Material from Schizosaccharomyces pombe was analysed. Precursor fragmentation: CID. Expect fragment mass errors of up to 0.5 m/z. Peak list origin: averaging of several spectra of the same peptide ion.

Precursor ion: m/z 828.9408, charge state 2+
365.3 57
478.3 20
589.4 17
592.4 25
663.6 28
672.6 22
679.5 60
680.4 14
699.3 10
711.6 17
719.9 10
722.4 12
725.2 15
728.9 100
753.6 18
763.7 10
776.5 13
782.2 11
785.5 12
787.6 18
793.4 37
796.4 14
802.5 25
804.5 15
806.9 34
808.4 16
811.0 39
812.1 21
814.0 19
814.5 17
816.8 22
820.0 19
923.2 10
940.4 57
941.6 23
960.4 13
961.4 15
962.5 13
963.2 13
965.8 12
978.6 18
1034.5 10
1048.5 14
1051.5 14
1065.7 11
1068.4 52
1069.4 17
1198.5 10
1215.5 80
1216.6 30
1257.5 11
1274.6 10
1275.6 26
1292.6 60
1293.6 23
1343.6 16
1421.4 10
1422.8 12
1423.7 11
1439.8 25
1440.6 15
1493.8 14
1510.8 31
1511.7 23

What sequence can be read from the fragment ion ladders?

Precursor: m/z 828.9408; charge: 2+; neutral mass: 1655.867 Da.

Here is the y series, read from the C-terminus and starting from water plus a proton (19.018):
y? 365.3: +346.3 = residues left unassigned
y? 478.3: +113.0 = L/I
y? 592.4: +114.1 = N
y? 679.5: +87.1 = S
y? 940.4: +260.9 = possibly F + N, or M(+15.99) + N (order not shown)
y? 1068.4: +128.0 = K/Q
y? 1215.5: +147.1 = F
y? 1343.6: +128.1 = K/Q
Going from the last y ion to the whole peptide (MH+): 313.3 = residues left unassigned

From the N-terminus, the b series, with one proton (1.007) as its origin:
b? 589.4: +588.4 = residues left unassigned
b? 978.6: +389.2 = residues left unassigned
b? 1065.7: +87.1 = S
b? 1292.6: +226.9 = possibly A + R, or K/Q + V, or L/I + N (order not shown)
b? 1439.8: +147.2 = F
b? 1510.8: +71.0 = A
MH+ minus water minus the last b ion: 128.1 = K/Q

From these steps alone: <313.3>(K/Q)F(K/Q)<260.9>SNLFA(K/Q). L stands for leucine or isoleucine, which have the same mass.

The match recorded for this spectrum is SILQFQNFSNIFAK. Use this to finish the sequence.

313.3: SIL, 313.200 by calculation
260.9: NF, 261.111 by calculation
Peptide mass: 1655.867 Da (calculated).

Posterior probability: 99%
Fragment annotation:
ion	m/z
y3	365.3
y4	478.3
b5	589.4
y5	592.4
y11++	672.6
y6	679.5
y6 isotope	680.4
b6-H2O	699.3
y12++	728.9
y13++	785.5
y7-H2O	808.4
b7-NH3	814.5
precursor-H2O++	820.0
y8	940.4
y8 isotope	941.6
b8-H2O	960.4
b8-NH3	961.4
b8	978.6
b9-NH3	1048.5
y9-NH3	1051.5
b9	1065.7
y9	1068.4
y9 isotope	1069.4
y10	1215.5
y10 isotope	1216.6
b11-H2O	1274.6
b11-NH3	1275.6
b11	1292.6
b11 isotope	1293.6
y11	1343.6
b12-NH3	1422.8
b12-NH3 isotope	1423.7
b12	1439.8
b13-NH3	1493.8
b13	1510.8
b13 isotope	1511.7